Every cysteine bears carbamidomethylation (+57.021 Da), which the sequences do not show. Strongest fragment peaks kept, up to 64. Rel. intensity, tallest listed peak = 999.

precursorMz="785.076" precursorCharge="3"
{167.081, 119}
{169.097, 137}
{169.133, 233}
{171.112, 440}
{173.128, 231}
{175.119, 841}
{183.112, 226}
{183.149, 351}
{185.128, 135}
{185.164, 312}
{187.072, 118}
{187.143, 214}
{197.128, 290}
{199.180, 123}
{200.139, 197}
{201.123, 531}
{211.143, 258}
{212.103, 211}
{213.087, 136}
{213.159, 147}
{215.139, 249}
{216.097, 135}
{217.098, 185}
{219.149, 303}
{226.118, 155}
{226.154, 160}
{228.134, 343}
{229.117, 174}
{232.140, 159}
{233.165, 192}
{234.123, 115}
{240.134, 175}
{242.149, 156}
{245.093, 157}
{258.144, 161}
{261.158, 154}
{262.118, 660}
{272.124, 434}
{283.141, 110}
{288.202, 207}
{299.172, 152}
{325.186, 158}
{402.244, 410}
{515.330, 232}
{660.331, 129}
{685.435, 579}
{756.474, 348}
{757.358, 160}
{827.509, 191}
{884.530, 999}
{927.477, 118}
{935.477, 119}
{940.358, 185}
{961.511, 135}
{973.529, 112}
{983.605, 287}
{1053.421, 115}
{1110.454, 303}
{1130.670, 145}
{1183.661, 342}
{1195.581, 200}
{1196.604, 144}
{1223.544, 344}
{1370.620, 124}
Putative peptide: VALGCGHDNEGLFVGAAGLLGLGR
Confidence: 0.75
Alternatives: VAIGCGHDNEGLFVGAAGLLGLGR (prob. 0.20)
The I/L forms fit the peaks equally well.
Assignments (best match): [(175.12, "y1"), (232.14, "y2"), (402.24, "y4"), (515.33, "y5"), (685.44, "y7"), (756.47, "y8"), (827.51, "y9"), (884.53, "y10"), (983.61, "y11"), (1130.67, "y12"), (171.11, "b2"), (1110.45, "b11"), (1223.54, "b12"), (1370.62, "b13"), (228.13, "internal-VGA"), (242.15, "internal-ALG"), (299.17, "internal-VGAA")]

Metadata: Digestion was done with trypsin. Fragmented using HCD.